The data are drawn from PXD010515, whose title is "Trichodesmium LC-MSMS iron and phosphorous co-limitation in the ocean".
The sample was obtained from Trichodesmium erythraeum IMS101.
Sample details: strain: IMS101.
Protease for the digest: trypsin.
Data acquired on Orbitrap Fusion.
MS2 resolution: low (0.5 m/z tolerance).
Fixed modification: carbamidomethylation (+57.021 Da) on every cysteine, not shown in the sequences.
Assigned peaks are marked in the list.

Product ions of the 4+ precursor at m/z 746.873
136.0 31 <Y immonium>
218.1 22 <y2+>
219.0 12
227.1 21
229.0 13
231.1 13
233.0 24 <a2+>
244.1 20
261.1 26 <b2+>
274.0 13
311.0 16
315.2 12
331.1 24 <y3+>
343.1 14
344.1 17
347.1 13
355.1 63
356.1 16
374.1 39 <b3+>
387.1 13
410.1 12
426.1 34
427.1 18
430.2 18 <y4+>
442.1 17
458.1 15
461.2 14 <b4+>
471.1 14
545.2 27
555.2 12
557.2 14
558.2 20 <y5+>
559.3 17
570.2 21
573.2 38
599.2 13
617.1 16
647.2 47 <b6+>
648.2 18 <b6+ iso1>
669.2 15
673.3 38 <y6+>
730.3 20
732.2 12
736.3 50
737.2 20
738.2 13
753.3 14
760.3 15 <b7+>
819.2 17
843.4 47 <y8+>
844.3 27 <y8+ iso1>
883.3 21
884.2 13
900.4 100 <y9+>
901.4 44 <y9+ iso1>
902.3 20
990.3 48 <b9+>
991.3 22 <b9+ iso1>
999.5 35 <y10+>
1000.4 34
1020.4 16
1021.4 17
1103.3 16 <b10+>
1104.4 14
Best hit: M[Oxidation]ILSGELDDLPEQAFYM[Oxidation]VGGIDQVIAK - 99%
Molecular formula: C132H210N30O44S2 | Calculated monoisotopic mass: 2983.4559 Da | Matched intensity: 45% | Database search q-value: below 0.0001 | Source protein: ATP synthase subunit beta (atpD, Q10Z38) | Neutral mass: 2983.463 Da